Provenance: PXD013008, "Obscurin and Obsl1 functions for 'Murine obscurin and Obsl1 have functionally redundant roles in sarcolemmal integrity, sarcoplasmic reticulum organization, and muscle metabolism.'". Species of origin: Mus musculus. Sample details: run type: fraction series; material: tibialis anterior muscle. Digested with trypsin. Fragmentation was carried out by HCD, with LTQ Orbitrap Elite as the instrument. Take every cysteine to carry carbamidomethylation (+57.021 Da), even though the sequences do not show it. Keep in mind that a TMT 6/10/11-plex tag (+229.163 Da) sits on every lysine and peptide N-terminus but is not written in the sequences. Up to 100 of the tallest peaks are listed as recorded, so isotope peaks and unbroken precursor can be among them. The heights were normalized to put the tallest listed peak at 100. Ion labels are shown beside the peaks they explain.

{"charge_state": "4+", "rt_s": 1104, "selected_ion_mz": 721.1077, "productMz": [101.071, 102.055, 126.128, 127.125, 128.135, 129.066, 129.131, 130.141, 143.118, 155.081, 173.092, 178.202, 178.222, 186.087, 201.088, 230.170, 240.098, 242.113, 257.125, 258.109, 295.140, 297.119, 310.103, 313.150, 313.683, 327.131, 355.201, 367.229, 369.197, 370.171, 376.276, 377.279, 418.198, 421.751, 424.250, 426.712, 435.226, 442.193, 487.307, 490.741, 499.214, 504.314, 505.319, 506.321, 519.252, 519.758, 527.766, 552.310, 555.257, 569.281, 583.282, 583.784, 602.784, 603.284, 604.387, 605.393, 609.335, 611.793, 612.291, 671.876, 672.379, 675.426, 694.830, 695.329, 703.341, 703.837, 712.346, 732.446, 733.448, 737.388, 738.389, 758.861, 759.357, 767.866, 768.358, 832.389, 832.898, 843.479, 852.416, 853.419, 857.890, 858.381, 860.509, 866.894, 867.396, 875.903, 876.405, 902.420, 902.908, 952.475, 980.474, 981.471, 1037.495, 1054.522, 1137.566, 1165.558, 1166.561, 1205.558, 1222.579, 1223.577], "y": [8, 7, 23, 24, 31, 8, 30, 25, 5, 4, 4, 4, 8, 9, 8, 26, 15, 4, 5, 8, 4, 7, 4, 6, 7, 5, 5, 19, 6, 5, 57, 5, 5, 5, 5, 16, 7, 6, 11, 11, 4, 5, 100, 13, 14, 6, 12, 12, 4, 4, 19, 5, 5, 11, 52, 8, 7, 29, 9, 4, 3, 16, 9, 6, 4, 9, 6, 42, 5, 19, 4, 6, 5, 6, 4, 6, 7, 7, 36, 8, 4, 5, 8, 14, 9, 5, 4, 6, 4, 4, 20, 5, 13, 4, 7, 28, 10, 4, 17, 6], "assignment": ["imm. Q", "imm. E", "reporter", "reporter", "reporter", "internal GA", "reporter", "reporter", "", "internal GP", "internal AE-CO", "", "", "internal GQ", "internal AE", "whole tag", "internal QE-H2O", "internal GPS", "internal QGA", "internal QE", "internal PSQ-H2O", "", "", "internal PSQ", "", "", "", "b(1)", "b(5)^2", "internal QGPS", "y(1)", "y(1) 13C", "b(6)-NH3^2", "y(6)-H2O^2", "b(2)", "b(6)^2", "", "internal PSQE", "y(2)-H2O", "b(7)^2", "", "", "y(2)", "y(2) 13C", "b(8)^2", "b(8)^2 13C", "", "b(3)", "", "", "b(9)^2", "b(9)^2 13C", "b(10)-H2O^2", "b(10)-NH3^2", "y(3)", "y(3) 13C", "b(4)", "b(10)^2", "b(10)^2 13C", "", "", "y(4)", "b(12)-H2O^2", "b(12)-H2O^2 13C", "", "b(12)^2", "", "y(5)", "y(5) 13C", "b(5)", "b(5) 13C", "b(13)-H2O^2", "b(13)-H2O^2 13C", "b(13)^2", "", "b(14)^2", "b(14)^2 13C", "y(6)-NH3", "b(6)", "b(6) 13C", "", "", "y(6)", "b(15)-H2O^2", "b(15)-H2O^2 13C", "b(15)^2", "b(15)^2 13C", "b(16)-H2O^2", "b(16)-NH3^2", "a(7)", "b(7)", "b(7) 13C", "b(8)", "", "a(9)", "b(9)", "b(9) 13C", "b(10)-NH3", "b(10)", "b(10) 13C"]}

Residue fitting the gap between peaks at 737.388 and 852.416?
The difference is 115.028, which corresponds to aspartate (D), residue mass 115.027.

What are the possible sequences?
1. HGQGQDQGQGPSQESAAEQGAVEK (prob. 99%)

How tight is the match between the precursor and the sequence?
The calculated value is m/z 721.1074, and the resulting error is +0.5 ppm.

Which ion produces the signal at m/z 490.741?
The ion b(7)^2 accounts for m/z 490.741: the first 7 residues (HGQGQDQ), charge 2+.

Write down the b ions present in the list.
b1, b2, b3, b4, b5, b6, b7, b8, b9, b10, b12, b13, b14 and b15.

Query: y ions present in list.
y1, y2, y3, y4, y5 and y6.